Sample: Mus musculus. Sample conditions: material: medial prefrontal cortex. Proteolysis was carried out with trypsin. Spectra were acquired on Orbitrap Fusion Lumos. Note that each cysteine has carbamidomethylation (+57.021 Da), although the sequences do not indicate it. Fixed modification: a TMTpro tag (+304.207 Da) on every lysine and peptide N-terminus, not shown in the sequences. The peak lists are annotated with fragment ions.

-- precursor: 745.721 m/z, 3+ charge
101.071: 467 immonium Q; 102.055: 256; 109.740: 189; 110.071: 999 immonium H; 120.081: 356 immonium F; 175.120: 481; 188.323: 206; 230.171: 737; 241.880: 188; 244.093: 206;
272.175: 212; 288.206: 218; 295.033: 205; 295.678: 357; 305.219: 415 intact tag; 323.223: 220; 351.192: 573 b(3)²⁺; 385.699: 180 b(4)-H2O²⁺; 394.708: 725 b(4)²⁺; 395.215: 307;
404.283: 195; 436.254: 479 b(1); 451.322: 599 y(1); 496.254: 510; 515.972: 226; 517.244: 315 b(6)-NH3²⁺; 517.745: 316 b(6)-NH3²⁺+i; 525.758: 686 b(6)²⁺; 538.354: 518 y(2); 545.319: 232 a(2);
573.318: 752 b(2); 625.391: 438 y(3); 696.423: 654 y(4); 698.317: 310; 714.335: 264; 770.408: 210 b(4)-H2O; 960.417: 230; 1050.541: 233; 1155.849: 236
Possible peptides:
#1 MHQSFDFDGGIASSK, probability 99%
Modifications: only the fixed ones
Theoretical neutral mass: 2234.1287 Da
Cleavages seen: 9 of 14
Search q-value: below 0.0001
Organism: Mus musculus
Precursor neutral mass: 2234.141 Da